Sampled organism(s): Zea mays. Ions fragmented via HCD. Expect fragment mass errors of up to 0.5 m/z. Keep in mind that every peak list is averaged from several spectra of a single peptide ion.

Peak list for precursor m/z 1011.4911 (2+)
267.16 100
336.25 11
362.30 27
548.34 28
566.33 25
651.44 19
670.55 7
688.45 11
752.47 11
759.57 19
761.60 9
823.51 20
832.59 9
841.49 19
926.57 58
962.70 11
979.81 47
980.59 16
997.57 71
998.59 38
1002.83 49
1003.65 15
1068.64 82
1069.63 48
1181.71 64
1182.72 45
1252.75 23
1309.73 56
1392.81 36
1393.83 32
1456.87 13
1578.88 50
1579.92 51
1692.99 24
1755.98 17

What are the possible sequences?
EHLGEM[+15.9949]GALAAGAFALYER, probability 99%

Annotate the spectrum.
- b2, 267.16
- y10, 1068.64
- y9, 997.57
- y11, 1181.71
- y8, 926.57
- y13, 1309.73
- precursor-H2O++, 1002.83
- y10 isotope, 1069.63
- y11 isotope, 1182.72
- y9 isotope, 998.59
- b5-H2O, 548.34
- b3-H2O, 362.30
- b5, 566.33
- y12, 1252.75
- b8-H2O, 823.51
- y5, 651.44
- b8, 841.49
- y17, 1755.98
- y14, 1456.87
- b7-H2O, 752.47

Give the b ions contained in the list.
b2, b5 and b8.

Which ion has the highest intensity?
m/z 267.16 is assigned as b2, that is, the first 2 residues (EH), charge 1+.